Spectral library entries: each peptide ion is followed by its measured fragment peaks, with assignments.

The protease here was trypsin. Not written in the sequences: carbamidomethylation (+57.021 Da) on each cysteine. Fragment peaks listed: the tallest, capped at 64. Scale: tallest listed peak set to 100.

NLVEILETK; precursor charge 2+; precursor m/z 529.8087
74.060  2 "imm(T)"
84.045  5 "imm(E-H2O)"
84.081  7 "imm(K-NH3)"
86.096  60 "imm(L/I)"
87.055  5 "a1+"
88.039  21
101.071  1
102.055  2 "imm(E)"
110.071  1
120.080  8
129.102  9 "y1-H2O+"
130.086  3 "y1-NH3+"
136.076  1
138.091  4
141.102  5
147.113  7 "y1+"
152.651  1
155.118  13
159.092  2
181.879  1
183.113  21
185.165  5 "internal LV-CO"
199.180  1
200.139  100 "a2+"
201.124  3 "internal VE-CO"
202.971  1
213.161  1 "internal LV"
215.140  2 "internal EI-CO"
228.134  28 "b2+"
229.118  9 "internal VE"
230.150  4 "y2-H2O+"
243.133  9 "internal EI"
248.160  19 "y2+"
265.154  1
268.166  4
282.181  1
293.150  2
310.172  1 "b3-NH3+"
311.182  1
315.173  1
327.203  13 "b3+"
338.208  2 "internal EIL-H2O"
342.203  8 "internal LVE"
344.180  1 "internal LET"
356.218  5 "internal EIL"
359.192  11 "y3-H2O+"
366.904  1
377.202  10 "y3+"
433.247  1
455.285  2 "internal LVEI"
490.286  11 "y4+"
603.369  10 "y5+"
714.405  2 "y6-H2O+"
732.413  24 "y6+"
831.337  1
831.484  25 "y7+"
954.547  2
Conf.: almost certain